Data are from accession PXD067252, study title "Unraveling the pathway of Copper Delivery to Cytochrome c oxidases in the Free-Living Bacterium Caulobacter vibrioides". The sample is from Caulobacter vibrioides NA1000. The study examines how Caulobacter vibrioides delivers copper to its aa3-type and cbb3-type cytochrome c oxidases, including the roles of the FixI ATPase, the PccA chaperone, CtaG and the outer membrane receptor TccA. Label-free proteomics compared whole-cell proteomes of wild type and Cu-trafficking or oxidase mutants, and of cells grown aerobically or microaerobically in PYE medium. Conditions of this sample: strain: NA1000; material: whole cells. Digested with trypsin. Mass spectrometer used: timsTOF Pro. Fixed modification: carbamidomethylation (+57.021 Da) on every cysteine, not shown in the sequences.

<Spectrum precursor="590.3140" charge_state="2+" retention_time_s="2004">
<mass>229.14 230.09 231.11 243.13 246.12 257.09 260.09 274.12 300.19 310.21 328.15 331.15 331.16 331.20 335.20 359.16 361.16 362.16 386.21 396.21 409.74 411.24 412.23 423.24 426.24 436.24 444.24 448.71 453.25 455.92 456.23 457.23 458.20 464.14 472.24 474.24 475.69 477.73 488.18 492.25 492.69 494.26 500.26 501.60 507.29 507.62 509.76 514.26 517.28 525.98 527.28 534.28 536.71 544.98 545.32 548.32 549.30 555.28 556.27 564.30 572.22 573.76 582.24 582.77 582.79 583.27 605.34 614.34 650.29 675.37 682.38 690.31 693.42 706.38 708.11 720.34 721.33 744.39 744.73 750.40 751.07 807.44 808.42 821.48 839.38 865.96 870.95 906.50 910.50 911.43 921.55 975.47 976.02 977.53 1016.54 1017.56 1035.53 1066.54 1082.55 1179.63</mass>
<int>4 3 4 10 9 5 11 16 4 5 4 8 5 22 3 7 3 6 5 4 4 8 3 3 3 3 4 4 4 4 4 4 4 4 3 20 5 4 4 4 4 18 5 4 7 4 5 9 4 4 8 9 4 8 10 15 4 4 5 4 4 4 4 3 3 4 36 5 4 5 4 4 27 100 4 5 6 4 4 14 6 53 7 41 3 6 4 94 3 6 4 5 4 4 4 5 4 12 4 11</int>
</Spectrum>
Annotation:
260.09  b3
331.20  y3
359.16  b4
411.24  y7^2+
472.24  b5
494.26  y4
555.28  b6-18
821.48  y7
1017.56  y9-18
1179.63  parent
Candidate sequences: {"SGDVLTIYPSK": "strong"}
Modified residues: none
Elemental formula: C53H86N12O18
Backbone bonds with an ion: 5 of 10
Protein: Antitoxin protein VapB (vapB, A0A0H3C543)
Precursor neutral mass: 1178.613 Da